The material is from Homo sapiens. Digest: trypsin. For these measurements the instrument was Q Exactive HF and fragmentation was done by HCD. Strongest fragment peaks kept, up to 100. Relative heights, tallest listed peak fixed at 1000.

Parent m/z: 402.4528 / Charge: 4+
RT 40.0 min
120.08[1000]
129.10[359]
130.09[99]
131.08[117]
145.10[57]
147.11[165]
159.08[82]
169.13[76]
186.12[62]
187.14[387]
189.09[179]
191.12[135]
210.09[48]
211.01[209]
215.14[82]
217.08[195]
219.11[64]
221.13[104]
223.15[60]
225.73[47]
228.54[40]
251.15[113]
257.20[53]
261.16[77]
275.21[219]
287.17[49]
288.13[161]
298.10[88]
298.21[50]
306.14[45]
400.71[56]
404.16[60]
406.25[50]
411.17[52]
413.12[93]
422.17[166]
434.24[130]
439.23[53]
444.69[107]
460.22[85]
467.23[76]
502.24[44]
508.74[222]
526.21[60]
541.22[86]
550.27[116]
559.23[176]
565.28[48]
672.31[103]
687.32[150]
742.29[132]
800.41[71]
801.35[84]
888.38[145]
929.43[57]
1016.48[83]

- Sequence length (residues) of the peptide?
  Residues: 14.

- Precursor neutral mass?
  Evaluating 4 × (m/z − 1.00728) gives 1605.782 Da.

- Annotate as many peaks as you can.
  * 147.11 = y1
* 422.17 = y3
* 559.23 = y4
* 672.31 = y5
* 801.35 = y6
* 888.38 = y7
* 444.69 = y7^2+
* 186.12 = b2
* 287.17 = b3
* 434.24 = b4
* 129.10 = y1-H2O
* 130.09 = y1-NH3
* 404.16 = y3-H2O
* 541.22 = y4-H2O
* 288.13 = int(GTF-H2O)
* 306.14 = int(GTF)
* 413.12 = int(HC[+57.0215]D)
* 467.23 = int(SELH)
* 120.08 = imm(F)

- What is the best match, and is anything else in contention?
  * KGTFATLSELHC[+57.0215]DK, probability 99%

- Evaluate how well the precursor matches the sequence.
  Since the calculated m/z is 402.4528, the error works out to 0.0 ppm.

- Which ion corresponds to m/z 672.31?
  At m/z 672.31 the ion is y5, which denotes the last 5 residues (LHCDK), charge 1+.

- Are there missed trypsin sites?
  1; cleavage was missed after K1.